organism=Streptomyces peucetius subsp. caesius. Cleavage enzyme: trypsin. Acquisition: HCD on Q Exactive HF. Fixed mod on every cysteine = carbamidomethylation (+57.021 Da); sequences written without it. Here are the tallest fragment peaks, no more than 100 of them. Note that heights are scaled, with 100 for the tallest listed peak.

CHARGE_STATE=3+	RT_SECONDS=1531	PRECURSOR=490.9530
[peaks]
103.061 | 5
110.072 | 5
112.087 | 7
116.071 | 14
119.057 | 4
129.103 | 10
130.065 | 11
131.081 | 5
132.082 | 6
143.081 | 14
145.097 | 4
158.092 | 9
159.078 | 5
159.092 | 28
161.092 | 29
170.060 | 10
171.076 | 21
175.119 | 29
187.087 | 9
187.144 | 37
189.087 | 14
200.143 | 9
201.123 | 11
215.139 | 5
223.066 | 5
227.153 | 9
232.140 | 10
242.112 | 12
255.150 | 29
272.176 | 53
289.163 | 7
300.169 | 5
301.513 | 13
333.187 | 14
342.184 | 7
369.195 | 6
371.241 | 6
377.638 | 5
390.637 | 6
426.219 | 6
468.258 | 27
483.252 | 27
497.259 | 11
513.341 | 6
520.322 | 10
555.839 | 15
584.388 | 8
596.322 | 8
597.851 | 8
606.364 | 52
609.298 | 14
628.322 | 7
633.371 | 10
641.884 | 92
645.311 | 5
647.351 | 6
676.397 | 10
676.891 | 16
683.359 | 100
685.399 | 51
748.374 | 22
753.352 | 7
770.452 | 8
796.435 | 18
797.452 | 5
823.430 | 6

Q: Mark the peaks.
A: 641.884 -> y12^2 | 606.364 -> y11^2 | 685.399 -> y13^2 | 175.119 -> y1 | 161.092 -> a2 | 171.076 -> b2-H2O | 676.891 -> y13-NH3^2 | 555.839 -> y10^2 | 189.087 -> b2 | 242.112 -> b3-H2O | 520.322 -> y9^2 | 633.371 -> y12-NH3^2 | 676.397 -> y13-H2O^2 | 158.092 -> y1-NH3 | 597.851 -> y11-NH3^2 | 584.388 -> y5 | 770.452 -> y7 | 112.087 -> imm(R-NH3)

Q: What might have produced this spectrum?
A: TSATAIRGEAPKLR
ID confidence: almost certain

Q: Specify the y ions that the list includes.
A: y1, y5, y7, y9, y10, y11, y12 and y13.

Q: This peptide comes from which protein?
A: Fe-S cluster assembly ATPase SufC (sufC, A0ABY6I3L4), residues 107 to 120.

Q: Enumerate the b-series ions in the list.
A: b2.